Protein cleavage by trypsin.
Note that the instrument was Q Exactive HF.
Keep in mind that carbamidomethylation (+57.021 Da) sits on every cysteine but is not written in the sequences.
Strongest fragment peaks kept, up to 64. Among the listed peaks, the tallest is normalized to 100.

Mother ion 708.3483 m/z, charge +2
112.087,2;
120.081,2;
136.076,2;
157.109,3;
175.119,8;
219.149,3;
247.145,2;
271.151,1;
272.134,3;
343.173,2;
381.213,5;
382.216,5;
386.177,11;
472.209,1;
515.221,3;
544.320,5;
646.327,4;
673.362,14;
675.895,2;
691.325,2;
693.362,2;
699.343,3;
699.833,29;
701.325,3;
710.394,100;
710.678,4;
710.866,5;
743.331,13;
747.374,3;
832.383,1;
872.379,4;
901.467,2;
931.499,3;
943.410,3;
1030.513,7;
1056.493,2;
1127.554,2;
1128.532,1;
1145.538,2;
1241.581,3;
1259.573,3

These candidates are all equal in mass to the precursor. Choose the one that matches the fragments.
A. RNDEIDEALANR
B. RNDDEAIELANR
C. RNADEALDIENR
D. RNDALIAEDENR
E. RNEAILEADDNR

A, namely RNDEIDEALANR.

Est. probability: 99%
Assignments:
parent-NH3(2+): 699.833
y6: 673.362
b6: 743.331
b3: 386.177
y1: 175.119
y9: 1030.513
y5: 544.320
b7: 872.379
parent-H2O(2+): 699.343
b8: 943.410
b11: 1241.581
y11: 1259.573
y2-NH3: 272.134
y1-H2O: 157.109
b4: 515.221
y3-NH3: 343.173
b9: 1056.493
y8: 901.467
y10: 1145.538
Imm-R-NH3: 112.087
b2: 271.151
b8(2+): 472.209